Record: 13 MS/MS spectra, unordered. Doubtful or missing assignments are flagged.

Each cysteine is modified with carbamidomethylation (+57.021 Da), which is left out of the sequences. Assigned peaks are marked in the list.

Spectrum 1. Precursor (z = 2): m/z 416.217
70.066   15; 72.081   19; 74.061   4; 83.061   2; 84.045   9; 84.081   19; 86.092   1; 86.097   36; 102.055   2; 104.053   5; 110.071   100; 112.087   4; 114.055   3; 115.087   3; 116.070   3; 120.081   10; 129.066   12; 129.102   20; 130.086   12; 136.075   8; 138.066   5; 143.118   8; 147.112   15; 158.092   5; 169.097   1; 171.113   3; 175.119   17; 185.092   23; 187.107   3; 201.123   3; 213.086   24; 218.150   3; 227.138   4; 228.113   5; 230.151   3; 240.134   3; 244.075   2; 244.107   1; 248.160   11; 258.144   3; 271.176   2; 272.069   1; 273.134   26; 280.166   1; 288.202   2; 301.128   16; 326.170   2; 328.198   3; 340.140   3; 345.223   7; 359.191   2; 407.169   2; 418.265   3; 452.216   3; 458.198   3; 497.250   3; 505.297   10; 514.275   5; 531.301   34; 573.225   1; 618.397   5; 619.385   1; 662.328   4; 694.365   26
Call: no confident match

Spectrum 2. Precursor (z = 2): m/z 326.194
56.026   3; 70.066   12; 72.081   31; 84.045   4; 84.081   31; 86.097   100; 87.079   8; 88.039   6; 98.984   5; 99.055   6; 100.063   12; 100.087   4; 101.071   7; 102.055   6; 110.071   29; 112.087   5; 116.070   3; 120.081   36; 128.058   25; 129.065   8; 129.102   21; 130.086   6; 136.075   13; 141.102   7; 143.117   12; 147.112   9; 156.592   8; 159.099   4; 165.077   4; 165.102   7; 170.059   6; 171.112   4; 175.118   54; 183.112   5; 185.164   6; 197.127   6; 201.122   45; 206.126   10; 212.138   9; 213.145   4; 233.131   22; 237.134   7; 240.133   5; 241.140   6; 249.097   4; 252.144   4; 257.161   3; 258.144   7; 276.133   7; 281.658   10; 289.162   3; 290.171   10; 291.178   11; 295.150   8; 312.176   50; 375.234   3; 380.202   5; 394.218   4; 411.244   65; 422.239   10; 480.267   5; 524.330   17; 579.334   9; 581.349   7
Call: no peptide assigned

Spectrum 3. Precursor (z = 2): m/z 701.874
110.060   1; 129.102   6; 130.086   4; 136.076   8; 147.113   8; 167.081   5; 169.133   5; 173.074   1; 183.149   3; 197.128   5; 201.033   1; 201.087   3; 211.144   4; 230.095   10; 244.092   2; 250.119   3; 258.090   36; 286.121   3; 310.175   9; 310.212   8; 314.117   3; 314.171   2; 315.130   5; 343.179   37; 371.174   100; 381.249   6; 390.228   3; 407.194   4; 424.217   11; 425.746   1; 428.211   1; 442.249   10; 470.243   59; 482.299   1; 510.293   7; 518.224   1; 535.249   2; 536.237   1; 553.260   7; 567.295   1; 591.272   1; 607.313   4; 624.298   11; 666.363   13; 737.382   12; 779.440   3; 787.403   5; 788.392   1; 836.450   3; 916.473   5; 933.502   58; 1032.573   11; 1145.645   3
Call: unidentified

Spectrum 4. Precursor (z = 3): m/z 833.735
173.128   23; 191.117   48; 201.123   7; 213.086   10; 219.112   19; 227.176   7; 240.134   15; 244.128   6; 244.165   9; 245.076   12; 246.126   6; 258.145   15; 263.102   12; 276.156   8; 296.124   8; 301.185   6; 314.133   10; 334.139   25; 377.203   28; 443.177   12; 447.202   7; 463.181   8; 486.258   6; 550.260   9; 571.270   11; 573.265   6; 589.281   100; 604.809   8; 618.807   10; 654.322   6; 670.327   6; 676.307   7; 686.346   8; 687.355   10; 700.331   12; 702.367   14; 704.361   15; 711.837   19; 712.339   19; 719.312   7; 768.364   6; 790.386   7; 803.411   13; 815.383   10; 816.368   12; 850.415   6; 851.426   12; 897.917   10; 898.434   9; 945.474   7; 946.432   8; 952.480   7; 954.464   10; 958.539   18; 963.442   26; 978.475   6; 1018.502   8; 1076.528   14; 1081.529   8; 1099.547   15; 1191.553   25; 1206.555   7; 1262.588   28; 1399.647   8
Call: no reliable match

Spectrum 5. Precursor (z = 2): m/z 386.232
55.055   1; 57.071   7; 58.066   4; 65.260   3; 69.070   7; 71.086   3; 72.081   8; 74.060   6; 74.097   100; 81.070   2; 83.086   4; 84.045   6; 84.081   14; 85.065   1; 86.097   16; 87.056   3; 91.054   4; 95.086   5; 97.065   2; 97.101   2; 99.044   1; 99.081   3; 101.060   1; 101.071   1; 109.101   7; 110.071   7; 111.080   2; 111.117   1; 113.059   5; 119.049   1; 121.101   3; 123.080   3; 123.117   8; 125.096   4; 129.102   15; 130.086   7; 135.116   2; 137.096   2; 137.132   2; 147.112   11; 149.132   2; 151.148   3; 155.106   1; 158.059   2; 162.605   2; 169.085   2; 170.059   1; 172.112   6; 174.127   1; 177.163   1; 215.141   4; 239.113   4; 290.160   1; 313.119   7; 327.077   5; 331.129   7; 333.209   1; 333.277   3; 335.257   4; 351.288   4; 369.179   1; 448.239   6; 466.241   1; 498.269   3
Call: unassigned

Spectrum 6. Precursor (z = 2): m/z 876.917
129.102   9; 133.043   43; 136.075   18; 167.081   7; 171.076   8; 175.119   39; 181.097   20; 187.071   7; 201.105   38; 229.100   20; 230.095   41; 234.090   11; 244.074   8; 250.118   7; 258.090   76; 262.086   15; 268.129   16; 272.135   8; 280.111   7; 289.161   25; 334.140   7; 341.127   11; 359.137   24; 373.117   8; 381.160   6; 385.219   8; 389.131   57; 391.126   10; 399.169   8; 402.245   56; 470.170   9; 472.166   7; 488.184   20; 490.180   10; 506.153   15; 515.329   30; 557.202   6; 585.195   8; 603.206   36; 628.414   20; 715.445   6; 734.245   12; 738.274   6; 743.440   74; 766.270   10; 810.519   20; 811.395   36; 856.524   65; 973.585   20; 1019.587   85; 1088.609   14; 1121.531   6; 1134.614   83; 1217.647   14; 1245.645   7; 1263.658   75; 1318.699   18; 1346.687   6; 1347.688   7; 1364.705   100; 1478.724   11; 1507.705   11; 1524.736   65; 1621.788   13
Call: not identified

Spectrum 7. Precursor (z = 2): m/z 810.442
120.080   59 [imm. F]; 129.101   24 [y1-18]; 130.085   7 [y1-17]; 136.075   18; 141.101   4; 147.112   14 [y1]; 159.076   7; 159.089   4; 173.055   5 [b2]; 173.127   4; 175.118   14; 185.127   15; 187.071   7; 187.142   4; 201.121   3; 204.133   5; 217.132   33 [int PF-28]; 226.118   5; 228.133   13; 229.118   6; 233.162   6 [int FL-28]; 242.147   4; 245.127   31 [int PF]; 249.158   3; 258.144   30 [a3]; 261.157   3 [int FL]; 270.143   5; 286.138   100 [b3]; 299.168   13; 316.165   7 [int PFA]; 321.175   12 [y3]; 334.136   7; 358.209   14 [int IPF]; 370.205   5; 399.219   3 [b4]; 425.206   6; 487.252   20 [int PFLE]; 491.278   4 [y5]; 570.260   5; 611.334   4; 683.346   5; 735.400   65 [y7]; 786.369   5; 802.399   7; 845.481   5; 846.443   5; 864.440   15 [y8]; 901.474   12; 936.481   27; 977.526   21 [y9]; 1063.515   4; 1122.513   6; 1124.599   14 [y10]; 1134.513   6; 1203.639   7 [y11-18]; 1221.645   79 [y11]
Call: DGIIPFLEPFAVSSK
Probability correct: 0.90
Formula: C77H118N16O22 | Theoretical neutral mass: 1618.8607 Da | Share of listed intensity explained: 70% | Backbone bonds with an ion: 10 of 14

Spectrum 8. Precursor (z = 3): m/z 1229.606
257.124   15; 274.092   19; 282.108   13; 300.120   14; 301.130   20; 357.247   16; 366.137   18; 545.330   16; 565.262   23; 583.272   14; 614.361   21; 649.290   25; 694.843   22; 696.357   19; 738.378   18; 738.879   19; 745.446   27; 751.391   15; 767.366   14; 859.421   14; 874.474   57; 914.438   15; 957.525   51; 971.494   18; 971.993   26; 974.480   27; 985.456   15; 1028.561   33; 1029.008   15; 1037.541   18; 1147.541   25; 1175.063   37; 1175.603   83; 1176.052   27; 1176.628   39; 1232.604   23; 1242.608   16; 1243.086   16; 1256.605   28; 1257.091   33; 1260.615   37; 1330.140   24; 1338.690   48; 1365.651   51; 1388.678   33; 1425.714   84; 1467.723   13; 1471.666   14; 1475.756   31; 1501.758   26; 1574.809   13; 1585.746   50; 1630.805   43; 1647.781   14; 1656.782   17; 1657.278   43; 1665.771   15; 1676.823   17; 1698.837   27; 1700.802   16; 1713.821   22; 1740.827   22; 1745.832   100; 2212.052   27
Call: unidentified

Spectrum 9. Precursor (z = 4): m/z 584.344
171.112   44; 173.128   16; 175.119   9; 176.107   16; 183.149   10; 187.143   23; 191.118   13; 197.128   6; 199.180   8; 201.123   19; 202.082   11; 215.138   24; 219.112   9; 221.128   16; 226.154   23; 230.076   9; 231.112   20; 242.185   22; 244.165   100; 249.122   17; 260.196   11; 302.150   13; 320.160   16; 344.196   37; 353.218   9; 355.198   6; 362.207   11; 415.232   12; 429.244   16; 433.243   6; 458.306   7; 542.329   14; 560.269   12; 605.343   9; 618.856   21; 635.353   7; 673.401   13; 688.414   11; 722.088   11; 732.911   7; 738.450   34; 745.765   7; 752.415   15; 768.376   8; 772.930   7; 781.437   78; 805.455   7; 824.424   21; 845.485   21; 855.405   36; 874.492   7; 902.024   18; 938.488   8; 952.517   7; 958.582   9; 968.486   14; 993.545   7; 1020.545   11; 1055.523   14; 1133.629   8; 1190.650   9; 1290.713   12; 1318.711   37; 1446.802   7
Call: unknown

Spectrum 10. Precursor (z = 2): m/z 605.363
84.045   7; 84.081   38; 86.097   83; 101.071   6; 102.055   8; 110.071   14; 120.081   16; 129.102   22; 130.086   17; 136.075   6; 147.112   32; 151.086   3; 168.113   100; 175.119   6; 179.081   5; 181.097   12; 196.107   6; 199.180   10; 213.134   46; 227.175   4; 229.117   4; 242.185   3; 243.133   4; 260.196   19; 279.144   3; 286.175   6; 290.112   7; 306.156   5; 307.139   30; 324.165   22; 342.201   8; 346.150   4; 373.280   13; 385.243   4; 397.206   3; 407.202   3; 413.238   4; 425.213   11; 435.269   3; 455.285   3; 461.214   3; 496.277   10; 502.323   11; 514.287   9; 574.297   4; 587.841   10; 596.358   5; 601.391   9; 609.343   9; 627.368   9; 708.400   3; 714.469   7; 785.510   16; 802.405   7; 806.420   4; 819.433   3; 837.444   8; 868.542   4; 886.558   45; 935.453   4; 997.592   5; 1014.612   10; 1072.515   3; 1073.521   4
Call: unidentified

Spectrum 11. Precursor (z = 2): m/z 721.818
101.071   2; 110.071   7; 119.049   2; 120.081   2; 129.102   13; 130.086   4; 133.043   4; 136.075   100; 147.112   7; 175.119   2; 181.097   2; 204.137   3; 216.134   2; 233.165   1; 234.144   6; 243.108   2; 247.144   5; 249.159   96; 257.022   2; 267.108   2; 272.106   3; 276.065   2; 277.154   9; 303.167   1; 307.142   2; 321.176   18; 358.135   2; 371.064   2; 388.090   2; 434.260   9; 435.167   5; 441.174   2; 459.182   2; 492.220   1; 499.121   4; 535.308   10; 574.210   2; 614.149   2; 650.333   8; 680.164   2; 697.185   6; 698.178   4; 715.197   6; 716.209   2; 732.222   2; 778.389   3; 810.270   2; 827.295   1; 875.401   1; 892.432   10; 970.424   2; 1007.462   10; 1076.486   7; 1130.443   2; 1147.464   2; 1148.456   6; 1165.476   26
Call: none found

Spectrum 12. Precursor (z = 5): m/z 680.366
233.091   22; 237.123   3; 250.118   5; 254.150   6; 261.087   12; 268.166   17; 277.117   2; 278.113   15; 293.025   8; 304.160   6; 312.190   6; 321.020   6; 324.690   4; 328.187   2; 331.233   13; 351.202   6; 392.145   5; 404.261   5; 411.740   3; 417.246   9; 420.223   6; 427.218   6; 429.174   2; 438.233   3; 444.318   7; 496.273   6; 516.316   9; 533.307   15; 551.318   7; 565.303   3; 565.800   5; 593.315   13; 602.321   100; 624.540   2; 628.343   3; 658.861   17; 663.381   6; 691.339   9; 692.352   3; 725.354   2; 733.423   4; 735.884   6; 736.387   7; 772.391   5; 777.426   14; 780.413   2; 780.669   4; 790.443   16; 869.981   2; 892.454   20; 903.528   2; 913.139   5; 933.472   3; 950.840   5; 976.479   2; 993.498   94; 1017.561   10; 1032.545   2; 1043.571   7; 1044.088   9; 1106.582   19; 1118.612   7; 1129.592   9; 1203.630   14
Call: no peptide assigned

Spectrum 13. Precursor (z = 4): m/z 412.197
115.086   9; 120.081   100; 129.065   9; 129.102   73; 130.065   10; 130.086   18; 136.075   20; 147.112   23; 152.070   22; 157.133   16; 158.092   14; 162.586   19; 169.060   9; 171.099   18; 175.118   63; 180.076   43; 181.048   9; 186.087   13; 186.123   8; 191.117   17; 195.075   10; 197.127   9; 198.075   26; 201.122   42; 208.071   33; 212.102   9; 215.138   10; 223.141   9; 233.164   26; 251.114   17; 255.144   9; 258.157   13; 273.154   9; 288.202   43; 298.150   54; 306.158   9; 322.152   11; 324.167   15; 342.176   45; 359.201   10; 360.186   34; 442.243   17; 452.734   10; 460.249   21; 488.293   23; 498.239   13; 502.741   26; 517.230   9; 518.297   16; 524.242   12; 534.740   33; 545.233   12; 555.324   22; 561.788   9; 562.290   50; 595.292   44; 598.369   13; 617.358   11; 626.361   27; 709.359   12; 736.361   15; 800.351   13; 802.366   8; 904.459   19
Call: no reliable match

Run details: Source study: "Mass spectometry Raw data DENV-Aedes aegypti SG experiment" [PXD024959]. The study's record names Aedes aegypti and Dengue virus. The study looks for Aedes aegypti salivary gland proteins that bind dengue virus particles. Sucrose-purified DENV2 virions were incubated with or without salivary gland extract, re-purified on a sucrose gradient and analysed by LC-MS/MS in three biological replicates. Candidate binders were then tested by RNAi in cells and mosquitoes. The digesting enzyme was trypsin.